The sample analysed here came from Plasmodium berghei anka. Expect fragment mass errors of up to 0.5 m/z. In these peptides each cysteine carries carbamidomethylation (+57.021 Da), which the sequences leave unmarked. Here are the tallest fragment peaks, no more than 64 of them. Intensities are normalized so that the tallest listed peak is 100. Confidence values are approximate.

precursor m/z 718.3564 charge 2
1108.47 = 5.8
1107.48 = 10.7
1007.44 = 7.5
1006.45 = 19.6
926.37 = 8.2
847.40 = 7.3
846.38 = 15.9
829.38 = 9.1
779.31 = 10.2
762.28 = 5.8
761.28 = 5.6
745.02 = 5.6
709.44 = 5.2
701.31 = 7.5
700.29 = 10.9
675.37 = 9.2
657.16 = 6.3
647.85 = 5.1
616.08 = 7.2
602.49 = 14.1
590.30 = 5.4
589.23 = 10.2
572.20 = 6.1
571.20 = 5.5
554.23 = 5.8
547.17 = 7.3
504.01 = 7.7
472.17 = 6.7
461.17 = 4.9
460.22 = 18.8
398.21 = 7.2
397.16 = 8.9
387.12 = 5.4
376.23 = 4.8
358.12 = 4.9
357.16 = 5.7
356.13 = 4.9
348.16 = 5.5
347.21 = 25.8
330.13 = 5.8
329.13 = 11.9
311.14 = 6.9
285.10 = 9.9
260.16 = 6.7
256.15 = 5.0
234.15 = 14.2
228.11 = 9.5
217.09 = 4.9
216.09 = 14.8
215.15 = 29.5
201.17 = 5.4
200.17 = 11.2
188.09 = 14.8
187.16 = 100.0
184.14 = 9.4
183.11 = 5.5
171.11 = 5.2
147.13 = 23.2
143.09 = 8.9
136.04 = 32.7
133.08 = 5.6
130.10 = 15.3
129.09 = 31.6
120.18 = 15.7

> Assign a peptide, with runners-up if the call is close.
1. TLNTCQEEISLK (confidence 99%)

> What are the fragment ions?
147.13 y1 +K
260.16 y2 +L
347.21 y3 +S
460.22 y4 +I
589.23 y5 +E
846.38 y7 +QE
1006.45 y8 +C
1107.48 y9 +T
554.23 y9 2+
215.15 b2 +TL
329.13 b3 +N
129.09 y1-H2O
571.20 y5-H2O
602.49 y10-H2O 2+
311.14 b3-H2O
572.20 b5-H2O
700.29 b6-H2O
187.16 a2
829.38 y7-NH3 or b7-H2O
709.44 p-H2O 2+
461.17 y4 iso1
1007.44 y8 iso1
1108.47 y9 iso1

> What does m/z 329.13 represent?
The peak at m/z 329.13 belongs to b3, i.e. the first 3 residues (TLN), charge 1+.

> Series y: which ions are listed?
y1, y2, y3, y4, y5, y7, y8 and y9.

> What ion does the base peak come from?
Identity of m/z 187.16: a2 - the first 2 residues (TL), charge 1+, minus CO.